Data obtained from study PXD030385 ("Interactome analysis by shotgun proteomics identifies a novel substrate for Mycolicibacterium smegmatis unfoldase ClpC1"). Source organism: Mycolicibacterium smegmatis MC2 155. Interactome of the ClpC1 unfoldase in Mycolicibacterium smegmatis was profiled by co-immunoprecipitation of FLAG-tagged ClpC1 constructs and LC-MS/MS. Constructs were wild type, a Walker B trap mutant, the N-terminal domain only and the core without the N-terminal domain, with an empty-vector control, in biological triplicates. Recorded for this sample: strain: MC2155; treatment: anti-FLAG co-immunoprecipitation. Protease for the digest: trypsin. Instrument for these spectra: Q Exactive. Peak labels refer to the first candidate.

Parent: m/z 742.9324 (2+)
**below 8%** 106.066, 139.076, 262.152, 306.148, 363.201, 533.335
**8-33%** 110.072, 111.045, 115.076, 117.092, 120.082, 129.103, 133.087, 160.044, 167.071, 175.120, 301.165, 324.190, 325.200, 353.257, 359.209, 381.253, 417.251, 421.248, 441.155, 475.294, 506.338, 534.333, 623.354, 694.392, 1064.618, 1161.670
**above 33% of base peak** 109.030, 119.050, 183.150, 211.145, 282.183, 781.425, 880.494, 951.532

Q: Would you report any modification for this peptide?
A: Yes. Reportable: cyclisation to pyroglutamate on the N-terminus.

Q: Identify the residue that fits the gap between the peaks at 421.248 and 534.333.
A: For a gap of 113.085, the match is leucine or isoleucine (L/I), with residue mass 113.084.

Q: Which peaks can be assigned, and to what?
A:
| m/z | ion |
|---|---|
| 175.120 | y1+ +R |
| 262.152 | y2+ +S |
| 363.201 | y3+ +T |
| 623.354 | y5+ +FL |
| 694.392 | y6+ +A |
| 781.425 | y7+ +S |
| 880.494 | y8+ +V |
| 951.532 | y9+ +A |
| 1064.618 | y10+ +L |
| 1161.670 | y11+ +P |
| 324.190 | b3+ +(-17.03)-QLV |
| 421.248 | b4+ +P |
| 534.333 | b5+ +L |
| 506.338 | a5+ |
| 282.183 | internal PLA |
| 306.148 | internal SAF |
| 381.253 | internal VPLA |
| 120.082 | Imm-F |

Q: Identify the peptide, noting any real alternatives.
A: (-17.03)-QLVPLAVSAFLTSR (very strong, 99%)

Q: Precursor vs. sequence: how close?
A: The mass error is +7.0 ppm, as the calculated m/z is 742.9272.

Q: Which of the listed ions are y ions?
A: y1, y2, y3, y5, y6, y7, y8, y9, y10 and y11.

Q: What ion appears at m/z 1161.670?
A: The peak at m/z 1161.670 comes from y11+, that is, the last 11 residues (PLAVSAFLTSR), charge 1+.